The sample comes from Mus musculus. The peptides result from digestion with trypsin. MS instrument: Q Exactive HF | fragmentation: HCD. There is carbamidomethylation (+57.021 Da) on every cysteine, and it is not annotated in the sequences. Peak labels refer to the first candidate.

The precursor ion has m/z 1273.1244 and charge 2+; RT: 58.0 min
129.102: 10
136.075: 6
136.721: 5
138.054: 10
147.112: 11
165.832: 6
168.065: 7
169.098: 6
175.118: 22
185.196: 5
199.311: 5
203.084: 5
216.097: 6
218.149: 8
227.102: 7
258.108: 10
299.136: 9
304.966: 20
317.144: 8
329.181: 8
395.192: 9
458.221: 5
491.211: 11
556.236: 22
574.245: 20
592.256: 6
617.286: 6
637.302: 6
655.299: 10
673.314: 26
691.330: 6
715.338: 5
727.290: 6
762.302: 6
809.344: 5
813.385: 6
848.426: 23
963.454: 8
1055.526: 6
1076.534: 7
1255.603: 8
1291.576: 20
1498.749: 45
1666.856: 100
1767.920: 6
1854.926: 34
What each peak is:
y1	147.112
y2	218.149
y8	848.426
y9	963.454
y10	1076.534
y14	1498.749
y16	1666.856
y17	1767.920
y18	1854.926
b5	491.211
b6	592.256
b7	691.330
y1-18	129.102
y3-18	329.181
b3-18	258.108
b6-18	574.245
b7-18	673.314
b13-18	1255.603
int PA	169.098
int SQ	216.097
int PE	227.102
int TSQ-18	299.136
int TSQ	317.144
int PAPE	395.192
Sequences that fit: {"SSTSQTVSTPAPEPVIDSTEAIEAK": 0.90}
Calculated mass: 2544.2443 Da; Backbone bonds with an ion: 11 of 24; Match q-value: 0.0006; From protein: Nucleoprotein TPR (Tpr, F6ZDS4); Position in protein: 719-743; Taxon: Mus musculus; Precursor neutral mass: 2544.234 Da